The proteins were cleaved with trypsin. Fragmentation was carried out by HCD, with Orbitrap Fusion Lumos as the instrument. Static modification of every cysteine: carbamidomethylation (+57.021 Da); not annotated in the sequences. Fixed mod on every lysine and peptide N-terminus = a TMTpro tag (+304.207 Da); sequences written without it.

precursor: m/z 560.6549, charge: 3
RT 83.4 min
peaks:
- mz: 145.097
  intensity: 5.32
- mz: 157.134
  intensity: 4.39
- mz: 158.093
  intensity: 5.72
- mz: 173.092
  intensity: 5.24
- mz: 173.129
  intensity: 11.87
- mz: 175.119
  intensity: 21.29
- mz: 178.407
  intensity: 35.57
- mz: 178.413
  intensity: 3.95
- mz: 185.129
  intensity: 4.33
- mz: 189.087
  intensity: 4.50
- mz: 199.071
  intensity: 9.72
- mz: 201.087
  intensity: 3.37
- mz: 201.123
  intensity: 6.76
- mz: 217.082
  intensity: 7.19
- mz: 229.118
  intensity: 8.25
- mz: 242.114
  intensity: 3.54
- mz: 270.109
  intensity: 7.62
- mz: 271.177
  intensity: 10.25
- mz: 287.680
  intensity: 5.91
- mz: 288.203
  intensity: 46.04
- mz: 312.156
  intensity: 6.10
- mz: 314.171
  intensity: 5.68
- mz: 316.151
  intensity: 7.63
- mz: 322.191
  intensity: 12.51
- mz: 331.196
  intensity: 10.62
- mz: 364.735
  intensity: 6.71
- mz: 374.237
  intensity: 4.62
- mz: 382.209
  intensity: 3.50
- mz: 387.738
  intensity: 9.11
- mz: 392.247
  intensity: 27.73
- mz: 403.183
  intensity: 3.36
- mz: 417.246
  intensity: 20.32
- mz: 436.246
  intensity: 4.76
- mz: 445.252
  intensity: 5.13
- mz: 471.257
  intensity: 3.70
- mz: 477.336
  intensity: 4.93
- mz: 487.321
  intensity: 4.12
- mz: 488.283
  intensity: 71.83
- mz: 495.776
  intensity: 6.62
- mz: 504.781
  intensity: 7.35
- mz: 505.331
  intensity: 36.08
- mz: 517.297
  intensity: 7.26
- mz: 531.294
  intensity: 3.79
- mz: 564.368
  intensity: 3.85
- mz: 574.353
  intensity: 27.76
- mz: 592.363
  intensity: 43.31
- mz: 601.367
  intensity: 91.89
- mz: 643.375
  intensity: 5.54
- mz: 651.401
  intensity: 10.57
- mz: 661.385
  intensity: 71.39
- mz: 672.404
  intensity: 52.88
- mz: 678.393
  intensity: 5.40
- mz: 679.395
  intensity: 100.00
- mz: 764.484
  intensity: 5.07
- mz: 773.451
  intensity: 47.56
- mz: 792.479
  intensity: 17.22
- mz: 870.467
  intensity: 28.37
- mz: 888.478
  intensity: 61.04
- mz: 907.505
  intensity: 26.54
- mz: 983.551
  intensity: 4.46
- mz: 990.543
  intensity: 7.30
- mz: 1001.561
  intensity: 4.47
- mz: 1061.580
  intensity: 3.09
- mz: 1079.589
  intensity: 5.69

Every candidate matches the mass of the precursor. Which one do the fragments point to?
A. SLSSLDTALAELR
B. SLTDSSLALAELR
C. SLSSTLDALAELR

Answer: A
How many b and y ions does each candidate match? 16 for A, 9 for B and 12 for C.

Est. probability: 0.99
Identified fragments: 145.097 -> TA-CO internal, 157.134 -> AL-CO internal, 158.093 -> y1-NH3, 173.092 -> TA internal, 173.129 -> LS-CO internal, 175.119 -> y1, 185.129 -> AL internal, 189.087 -> DT-CO internal, 199.071 -> DT-H2O internal, 201.087 -> AE internal, 201.123 -> LS internal, 217.082 -> DT internal, 229.118 -> LD internal, 271.177 -> y2-NH3, 288.203 -> y2, 314.171 -> LAE internal, 316.151 -> SLD internal, 392.247 -> b1, 403.183 -> SSLD internal, 417.246 -> y3, 471.257 -> y4-NH3, 477.336 -> a2, 487.321 -> b2-H2O, 488.283 -> y4, 505.331 -> b2, 564.368 -> a3, 574.353 -> b3-H2O, 592.363 -> b3, 601.367 -> y5, 651.401 -> a4, 661.385 -> b4-H2O, 672.404 -> y6, 679.395 -> b4, 764.484 -> a5, 773.451 -> y7, 792.479 -> b5, 870.467 -> y8-H2O, 888.478 -> y8, 907.505 -> b6, 983.551 -> y9-H2O, 990.543 -> b7-H2O, 1001.561 -> y9, 1061.580 -> b8-H2O, 1079.589 -> b8